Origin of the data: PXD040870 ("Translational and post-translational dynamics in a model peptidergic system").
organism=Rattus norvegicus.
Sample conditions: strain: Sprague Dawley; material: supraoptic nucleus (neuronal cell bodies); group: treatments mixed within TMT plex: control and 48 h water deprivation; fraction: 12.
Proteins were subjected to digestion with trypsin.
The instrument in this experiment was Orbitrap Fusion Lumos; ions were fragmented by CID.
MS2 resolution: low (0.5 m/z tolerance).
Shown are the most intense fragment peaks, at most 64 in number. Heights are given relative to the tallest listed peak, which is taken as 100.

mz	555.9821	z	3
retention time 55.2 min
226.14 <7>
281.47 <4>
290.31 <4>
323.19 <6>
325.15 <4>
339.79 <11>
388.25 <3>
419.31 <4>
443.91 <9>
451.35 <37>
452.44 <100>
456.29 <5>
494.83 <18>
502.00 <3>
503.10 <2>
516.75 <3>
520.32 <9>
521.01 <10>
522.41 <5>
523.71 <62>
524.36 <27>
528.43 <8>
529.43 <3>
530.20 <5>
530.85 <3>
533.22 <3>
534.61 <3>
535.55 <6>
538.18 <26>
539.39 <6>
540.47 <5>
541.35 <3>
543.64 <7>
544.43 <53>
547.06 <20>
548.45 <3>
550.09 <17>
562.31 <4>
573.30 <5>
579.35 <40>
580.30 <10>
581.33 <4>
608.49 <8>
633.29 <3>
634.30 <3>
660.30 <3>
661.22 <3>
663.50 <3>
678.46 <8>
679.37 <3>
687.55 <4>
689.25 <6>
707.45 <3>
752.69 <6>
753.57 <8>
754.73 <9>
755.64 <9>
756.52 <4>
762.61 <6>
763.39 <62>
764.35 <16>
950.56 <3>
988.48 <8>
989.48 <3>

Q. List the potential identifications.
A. [TMTpro]-EEAEPQVQK[TMTpro]
Reliability: high

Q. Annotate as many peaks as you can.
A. y3^2 (339.79), y1 (451.35), y5^2 (452.44), b6^2 (494.83), b7^2 (544.43), parent-H2O^3 (550.09), y2-NH3 (562.31), y2 (579.35), y2+i (580.30), b3 (634.30), y3 (678.46), y3+i (679.37), b4 (763.39), b4+i (764.35), b6 (988.48), b6+i (989.48)

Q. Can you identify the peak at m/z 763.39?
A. The signal at m/z 763.39 corresponds to b4, namely the first 4 residues (EEAE), charge 1+.

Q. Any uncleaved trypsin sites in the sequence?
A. No missed sites.